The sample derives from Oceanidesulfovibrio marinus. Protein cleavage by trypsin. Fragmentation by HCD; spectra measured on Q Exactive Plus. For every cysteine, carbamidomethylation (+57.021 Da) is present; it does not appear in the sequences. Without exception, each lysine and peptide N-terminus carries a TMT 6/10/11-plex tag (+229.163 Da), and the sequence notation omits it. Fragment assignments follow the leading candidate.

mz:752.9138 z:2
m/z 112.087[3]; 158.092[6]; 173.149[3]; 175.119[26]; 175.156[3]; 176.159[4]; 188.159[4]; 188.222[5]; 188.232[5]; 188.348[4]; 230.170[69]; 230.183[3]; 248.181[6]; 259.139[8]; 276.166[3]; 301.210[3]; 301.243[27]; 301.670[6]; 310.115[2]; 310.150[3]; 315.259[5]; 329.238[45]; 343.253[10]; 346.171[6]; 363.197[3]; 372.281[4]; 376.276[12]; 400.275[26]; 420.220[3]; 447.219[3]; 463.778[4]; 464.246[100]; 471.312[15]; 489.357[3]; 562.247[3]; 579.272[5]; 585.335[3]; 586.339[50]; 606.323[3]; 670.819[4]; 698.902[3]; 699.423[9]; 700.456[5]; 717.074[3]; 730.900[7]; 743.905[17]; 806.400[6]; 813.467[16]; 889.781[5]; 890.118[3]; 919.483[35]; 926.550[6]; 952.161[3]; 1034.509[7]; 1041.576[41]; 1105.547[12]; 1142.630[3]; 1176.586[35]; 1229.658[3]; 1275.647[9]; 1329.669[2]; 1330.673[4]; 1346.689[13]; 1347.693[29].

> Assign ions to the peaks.
112.087 is R-NH3 immonium; 158.092 is y1-NH3; 175.119 is y1; 230.170 is intact tag; 259.139 is y2-NH3; 276.166 is y2; 301.243 is a1; 329.238 is b1; 346.171 is y3-NH3; 363.197 is y3; 372.281 is a2; 400.275 is b2; 447.219 is y4-NH3; 464.246 is y4; 471.312 is b3; 562.247 is y5-NH3; 579.272 is y5; 586.339 is b4; 699.423 is b5; 743.905 is p-H2O 2+; 806.400 is y7; 813.467 is b6; 919.483 is y8; 926.550 is b7; 1034.509 is y9; 1041.576 is b8; 1105.547 is y10; 1142.630 is b9; 1176.586 is y11; 1229.658 is b10

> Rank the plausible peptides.
1) VAADINLDTSTR | high, 99%

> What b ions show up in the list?
b1, b2, b3, b4, b5, b6, b7, b8, b9 and b10.

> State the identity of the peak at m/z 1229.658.
Assignment for m/z 1229.658: b10, i.e. the first 10 residues (VAADINLDTS), charge 1+.

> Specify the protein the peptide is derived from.
AsmA domain-containing protein (DQK91_20560, A0A6P1ZA63), residues 267 to 278; it is shared, with other genes numbering 1.